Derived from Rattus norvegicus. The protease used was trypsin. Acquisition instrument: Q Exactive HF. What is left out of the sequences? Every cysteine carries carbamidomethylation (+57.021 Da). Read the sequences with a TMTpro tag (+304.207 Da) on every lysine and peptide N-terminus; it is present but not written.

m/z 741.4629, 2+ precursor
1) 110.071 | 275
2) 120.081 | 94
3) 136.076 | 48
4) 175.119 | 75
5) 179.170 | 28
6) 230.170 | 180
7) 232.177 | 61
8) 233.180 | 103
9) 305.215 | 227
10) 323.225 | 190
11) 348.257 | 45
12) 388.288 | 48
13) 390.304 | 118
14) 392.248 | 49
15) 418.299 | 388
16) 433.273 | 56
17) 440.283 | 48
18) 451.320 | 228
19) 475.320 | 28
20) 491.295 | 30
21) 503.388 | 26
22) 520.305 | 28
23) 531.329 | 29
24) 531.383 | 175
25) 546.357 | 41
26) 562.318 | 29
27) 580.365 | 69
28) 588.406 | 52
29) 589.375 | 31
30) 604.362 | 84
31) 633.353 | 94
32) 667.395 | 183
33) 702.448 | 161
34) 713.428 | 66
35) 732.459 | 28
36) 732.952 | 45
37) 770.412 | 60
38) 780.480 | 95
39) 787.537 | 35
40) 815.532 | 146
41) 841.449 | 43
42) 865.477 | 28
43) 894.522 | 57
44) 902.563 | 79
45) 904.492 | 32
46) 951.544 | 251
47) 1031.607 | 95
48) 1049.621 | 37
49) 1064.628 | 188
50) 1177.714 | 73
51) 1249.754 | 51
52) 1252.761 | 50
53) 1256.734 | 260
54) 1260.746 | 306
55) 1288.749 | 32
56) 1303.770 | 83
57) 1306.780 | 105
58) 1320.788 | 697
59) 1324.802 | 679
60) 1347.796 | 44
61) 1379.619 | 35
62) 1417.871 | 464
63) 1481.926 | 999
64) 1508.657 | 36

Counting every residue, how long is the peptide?
8 amino acid residues.

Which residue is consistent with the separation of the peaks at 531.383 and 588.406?
A difference of 57.023 is observed; it matches glycine (G), residue mass 57.021.

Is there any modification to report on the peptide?
No reportable modification.

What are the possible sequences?
LIGNLSEK (firm)

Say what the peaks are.
451.320 [y1 +K]; 580.365 [y2 +E]; 667.395 [y3 +S]; 780.480 [y4 +L]; 894.522 [y5 +N]; 951.544 [y6 +G]; 1064.628 [y7 +I]; 418.299 [b1 +L]; 531.383 [b2 +I]; 588.406 [b3 +G]; 702.448 [b4 +N]; 815.532 [b5 +L]; 902.563 [b6 +S]; 1031.607 [b7 +E]; 390.304 [a1]; 503.388 [a2]; 787.537 [a5]; 732.459 [prec-18^2]; 732.952 [prec-17^2]; 1481.926 [prec]; 305.215 [intact tag]

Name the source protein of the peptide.
Cytoskeleton-associated protein 5 (Ckap5, A0A8I6ALB1), residues 1404 to 1411.

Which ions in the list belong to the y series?
y1, y2, y3, y4, y5, y6 and y7.